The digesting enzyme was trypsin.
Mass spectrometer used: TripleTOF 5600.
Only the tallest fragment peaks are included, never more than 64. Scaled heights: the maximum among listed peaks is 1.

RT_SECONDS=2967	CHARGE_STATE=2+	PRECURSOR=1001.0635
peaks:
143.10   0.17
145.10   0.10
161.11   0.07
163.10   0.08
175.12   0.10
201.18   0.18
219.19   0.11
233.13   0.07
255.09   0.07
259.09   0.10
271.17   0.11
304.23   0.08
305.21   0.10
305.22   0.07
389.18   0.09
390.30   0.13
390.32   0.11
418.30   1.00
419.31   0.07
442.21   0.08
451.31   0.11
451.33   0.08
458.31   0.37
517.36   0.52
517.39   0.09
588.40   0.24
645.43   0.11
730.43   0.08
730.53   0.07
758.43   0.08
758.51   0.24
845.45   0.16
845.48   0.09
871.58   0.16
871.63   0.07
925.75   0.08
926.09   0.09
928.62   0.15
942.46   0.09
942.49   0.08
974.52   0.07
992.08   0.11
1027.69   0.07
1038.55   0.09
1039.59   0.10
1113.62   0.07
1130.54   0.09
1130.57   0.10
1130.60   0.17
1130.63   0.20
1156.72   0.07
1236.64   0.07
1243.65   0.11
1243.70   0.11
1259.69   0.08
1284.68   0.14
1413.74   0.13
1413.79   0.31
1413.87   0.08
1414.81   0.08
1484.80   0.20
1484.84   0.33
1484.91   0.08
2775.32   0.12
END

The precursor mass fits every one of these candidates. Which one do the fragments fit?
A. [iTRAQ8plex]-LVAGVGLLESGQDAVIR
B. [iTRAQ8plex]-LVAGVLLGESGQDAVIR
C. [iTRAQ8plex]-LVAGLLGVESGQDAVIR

C fits best.

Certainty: 0.99
Assigned peaks:
b1	418.30
b2	517.36
y4	458.31
y14	1413.79
b3	588.40
b5	758.51
y15	1484.80
b6	871.58
y8	845.45
b7	928.62
a1	390.30
y2-NH3	271.17
y12	1243.65
b4	645.43
parent-H2O++	992.08
y11	1130.57
y1	175.12
y7	758.43
b8	1027.69
b9	1156.72